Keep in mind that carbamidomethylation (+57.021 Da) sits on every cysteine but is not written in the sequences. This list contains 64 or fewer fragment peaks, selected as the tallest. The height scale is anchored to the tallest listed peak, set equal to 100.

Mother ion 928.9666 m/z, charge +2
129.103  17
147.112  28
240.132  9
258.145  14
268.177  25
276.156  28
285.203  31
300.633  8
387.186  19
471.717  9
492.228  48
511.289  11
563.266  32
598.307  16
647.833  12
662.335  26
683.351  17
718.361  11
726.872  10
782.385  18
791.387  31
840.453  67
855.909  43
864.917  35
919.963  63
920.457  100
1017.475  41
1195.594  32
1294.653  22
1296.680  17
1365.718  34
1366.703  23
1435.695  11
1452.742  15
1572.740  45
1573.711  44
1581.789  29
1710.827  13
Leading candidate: KRPEVTEPEEVASEEK
Probability: 99%
Alternative assignments: none
PTMs: none; Chemical formula: C78H129N21O31; Theoretical neutral mass: 1855.9163 Da; Error: +1.2 ppm; Matched intensity: 90%; Backbone bonds with an ion: 11 of 15; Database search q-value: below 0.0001; Protein's organism: Mus musculus; Stretches of unproven order: P3-E4, V5-E7, P8-E9
Fragment assignments: y1-H2O+ 129.10, y1+ 147.11, y2-H2O+ 258.15, b2-NH3+ 268.18, y2+ 276.16, b2+ 285.20, y3-H2O+ 387.19, y4+ 492.23, b4+ 511.29, y5+ 563.27, b10++ 598.31, b11++ 647.83, y6+ 662.34, b12++ 683.35, b13-NH3++ 718.36, b13++ 726.87, b14-H2O++ 782.39, y7+ 791.39, b7+ 840.45, b15++ 855.91, y15++ 864.92, precursor-H2O++ 919.96, precursor-NH3++ 920.46, y9+ 1017.48, b10+ 1195.59, b11+ 1294.65, b12+ 1365.72, b13-NH3+ 1435.70, b13+ 1452.74, y14+ 1572.74, b14+ 1581.79, b15+ 1710.83

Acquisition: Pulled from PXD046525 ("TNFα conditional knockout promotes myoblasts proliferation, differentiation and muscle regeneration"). Organism of origin: Mus musculus. Recorded for this sample: material: primary myoblasts; genotype: floxed control (Tnf flox); time: 2 days differentiation; extract: cytoplasmic protein fraction. The proteins were cleaved with trypsin. Note that the data were acquired on Orbitrap Exploris 480 with HCD fragmentation.